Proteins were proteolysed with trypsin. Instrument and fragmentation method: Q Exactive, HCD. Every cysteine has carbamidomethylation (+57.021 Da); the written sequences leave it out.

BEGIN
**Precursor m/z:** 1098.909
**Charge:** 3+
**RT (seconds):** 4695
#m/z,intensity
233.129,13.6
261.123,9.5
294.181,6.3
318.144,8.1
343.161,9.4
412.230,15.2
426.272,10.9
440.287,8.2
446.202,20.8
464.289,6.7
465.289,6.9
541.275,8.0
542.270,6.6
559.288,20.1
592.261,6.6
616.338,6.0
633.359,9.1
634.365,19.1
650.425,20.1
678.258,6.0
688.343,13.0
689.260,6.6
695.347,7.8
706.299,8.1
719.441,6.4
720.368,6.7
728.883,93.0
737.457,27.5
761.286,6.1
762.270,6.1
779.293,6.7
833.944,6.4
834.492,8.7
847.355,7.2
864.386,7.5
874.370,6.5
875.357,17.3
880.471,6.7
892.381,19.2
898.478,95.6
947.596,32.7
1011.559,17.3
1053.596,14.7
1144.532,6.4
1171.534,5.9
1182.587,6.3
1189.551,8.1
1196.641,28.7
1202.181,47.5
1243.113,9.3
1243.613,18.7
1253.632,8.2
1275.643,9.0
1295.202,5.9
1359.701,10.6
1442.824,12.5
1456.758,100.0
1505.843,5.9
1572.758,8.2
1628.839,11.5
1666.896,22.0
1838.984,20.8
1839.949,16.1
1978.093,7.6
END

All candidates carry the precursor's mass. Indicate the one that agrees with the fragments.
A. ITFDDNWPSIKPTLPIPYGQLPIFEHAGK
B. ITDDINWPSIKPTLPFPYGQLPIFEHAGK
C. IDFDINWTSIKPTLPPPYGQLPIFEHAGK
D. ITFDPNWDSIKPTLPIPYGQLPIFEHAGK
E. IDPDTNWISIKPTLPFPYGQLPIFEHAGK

Answer: A

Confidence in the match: 99%
Marked peaks: int(PY-CO) at 233.129 | int(PY) at 261.123 | int(PYG) at 318.144 | y4 at 412.230 | int(PSIK) at 426.272 | int(IKPT) at 440.287 | int(PYGQ) at 446.202 | y5 at 541.275 | int(PYGQL) at 559.288 | b5 at 592.261 | y6 at 688.343 | int(PIFEHA) at 695.347 | b6 at 706.299 | y13-NH3^2 at 720.368 | y13^2 at 728.883 | y15^2 at 833.944 | a7 at 864.386 | b7-H2O at 874.370 | b7-NH3 at 875.357 | y8-H2O at 880.471 | b7 at 892.381 | y8 at 898.478 | y9 at 1011.559 | y19^2 at 1053.596 | b10-H2O at 1171.534 | b10 at 1189.551 | y11 at 1196.641 | y22^2 at 1202.181 | y23^2 at 1295.202 | y12 at 1359.701 | y13 at 1456.758 | b14 at 1628.839 | y15 at 1666.896 | b16 at 1838.984 | y18 at 1978.093